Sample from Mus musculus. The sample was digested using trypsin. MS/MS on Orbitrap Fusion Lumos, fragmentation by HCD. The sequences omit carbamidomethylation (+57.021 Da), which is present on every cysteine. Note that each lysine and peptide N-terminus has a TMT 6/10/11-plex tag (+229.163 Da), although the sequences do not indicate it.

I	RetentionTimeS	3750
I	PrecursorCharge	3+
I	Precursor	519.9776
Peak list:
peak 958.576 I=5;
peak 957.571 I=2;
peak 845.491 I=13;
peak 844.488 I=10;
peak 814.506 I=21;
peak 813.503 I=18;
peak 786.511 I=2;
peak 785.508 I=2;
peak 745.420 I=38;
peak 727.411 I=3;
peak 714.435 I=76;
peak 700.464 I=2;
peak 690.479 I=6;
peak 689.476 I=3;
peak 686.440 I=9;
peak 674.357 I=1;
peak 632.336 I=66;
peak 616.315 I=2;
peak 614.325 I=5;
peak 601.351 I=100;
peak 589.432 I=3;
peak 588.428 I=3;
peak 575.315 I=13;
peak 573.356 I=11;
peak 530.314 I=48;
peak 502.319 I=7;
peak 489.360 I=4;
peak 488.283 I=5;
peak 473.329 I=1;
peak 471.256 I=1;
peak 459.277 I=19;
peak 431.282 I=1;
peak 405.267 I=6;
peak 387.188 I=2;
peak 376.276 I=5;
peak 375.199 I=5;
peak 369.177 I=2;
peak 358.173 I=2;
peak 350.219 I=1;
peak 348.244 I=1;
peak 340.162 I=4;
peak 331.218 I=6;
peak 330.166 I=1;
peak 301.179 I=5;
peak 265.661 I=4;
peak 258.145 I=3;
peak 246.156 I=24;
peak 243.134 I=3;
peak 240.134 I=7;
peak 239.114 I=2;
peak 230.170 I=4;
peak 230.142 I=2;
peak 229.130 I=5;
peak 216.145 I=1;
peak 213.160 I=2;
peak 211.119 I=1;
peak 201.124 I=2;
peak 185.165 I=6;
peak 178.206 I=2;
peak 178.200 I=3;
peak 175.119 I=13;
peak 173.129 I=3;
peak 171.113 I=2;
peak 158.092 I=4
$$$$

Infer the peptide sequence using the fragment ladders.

The neutral mass of the precursor (m/z 519.9776, 3+) is 1556.911 Da.

From a start of water plus a proton (19.018), the y ions read from the C-terminal end:
y1 175.119: +156.101 = R
y2 246.156: +71.037 = A
y3 375.199: +129.043 = E
y4 488.283: +113.084 = L/I
y5 575.315: +87.032 = S
y6 632.336: +57.021 = G
y7 745.420: +113.084 = L/I
y8 844.488: +99.068 = V
y9 957.571: +113.083 = L/I
Spacing between the final y ion and MH+: 600.35 = a gap that this step does not resolve

b series (read from the N-terminus; start 1.007, a proton):
b1 331.218: +330.211 = T with the terminal +229.16
b2 459.277: +128.059 = Q
b3 530.314: +71.037 = A
b4 601.351: +71.037 = A
b5 714.435: +113.084 = L/I
b6 813.503: +99.068 = V

This spectrum was matched to TQAALVLGSLEAR, which has a computed mass of 1556.909 Da. The steps do not tell L from I, so the letters chosen there are not shown by the ladders.

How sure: secure, 99%
Assigned peaks: 601.35 b4, 714.44 b5, 632.34 y6, 530.31 b3, 745.42 y7, 246.16 y2, 459.28 b2, 813.50 b6, 175.12 y1, 575.32 y5, 573.36 a4, 844.49 y8, 686.44 a5, 240.13 LGS-H2O internal, 502.32 a3, 185.17 LV-CO internal, 331.22 b1, 375.20 y3, 488.28 y4, 614.33 y6-H2O, 229.13 y2-NH3, 158.09 y1-NH3, 230.17 whole tag, 258.15 LGS internal, 727.41 y7-H2O, 243.13 LE internal, 173.13 SL-CO internal, 786.51 a6 13C, 785.51 a6, 213.16 LV internal, 957.57 y9, 171.11 LG internal, 358.17 y3-NH3, 387.19 GSLE internal, 201.12 SL internal, 330.17 SLE internal, 471.26 y4-NH3, 431.28 a2